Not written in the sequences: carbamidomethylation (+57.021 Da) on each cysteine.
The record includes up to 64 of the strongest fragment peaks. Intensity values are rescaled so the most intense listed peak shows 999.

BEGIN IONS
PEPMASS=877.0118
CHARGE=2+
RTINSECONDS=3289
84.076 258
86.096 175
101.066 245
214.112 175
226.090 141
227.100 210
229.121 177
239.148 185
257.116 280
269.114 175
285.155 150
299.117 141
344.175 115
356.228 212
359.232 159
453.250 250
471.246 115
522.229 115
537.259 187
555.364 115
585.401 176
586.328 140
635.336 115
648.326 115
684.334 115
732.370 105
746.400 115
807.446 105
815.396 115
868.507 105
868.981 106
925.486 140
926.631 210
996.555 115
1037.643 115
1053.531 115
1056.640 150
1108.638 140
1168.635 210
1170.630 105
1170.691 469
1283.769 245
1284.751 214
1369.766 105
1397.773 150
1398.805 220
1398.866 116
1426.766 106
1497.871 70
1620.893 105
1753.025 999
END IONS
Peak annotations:
ion	m/z
y5	585.401
y10	1170.691
y11	1283.769
y12	1397.773
b4	356.228
b11	1168.635
y9-H2O	1037.643
b3-H2O	239.148
b5-NH3	453.250
precursor-NH3^2	868.507
precursor	1753.025
internal AVN	285.155
internal IDEI	471.246
immonium L/I	86.096
Best hit: KGAVNIDEILDLLAIR (90%)
Modified residues: none
Chemical formula: C78H137N21O24
Bond coverage: 4 of 15
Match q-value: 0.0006

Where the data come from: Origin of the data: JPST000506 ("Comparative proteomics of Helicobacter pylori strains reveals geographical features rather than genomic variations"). Recorded for this sample: organism: Helicobacter pylori. Proteins were digested with trypsin.